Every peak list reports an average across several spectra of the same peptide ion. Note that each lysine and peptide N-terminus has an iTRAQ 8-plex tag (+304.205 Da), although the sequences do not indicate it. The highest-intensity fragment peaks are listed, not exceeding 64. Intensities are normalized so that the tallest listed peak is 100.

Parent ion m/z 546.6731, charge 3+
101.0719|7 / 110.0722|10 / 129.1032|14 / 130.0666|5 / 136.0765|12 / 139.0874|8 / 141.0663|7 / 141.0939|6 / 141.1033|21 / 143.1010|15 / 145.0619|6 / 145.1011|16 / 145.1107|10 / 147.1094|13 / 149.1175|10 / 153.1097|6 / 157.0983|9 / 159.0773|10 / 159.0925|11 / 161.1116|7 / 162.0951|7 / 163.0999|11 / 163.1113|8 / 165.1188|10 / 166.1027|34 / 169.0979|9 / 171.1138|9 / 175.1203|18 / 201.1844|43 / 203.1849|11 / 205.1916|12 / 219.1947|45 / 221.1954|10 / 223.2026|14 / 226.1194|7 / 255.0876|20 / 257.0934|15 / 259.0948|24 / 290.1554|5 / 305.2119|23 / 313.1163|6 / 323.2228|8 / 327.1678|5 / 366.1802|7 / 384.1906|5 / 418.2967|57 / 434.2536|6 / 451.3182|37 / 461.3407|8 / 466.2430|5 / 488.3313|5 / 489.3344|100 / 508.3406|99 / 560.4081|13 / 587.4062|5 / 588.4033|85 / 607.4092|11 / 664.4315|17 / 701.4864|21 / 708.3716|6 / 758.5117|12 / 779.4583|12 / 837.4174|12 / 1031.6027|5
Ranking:
  LAVLGTN(+0.98)GVGK (99%)
Modified residues: deamidation on N7; Theoretical neutral mass: 1636.9973 Da; Bond coverage: 10 of 10; Protein match: Probable ATP-binding protein YbiT (ybiT, P0A9U3); Position in protein: 348-358; Protein's organism: Escherichia coli; Order not fixed by the main ion series: none
Peak annotations: 489.3344 b2, 508.3406 y2, 588.4033 b3, 418.2967 b1, 451.3182 y1, 305.2119 cleaved tag, 701.4864 b4, 664.4315 y4, 129.1032 int. GV-CO, 560.4081 a3, 779.4583 y5, 758.5117 b5, 607.4092 y3, 159.0773 int. GT, 157.0983 int. GV, 171.1138 int. AV, 461.3407 a2, 141.0663 int. GT-H2O, 1031.6027 b8

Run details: The origin of the sample is Escherichia coli. The experiment used HCD for fragmentation.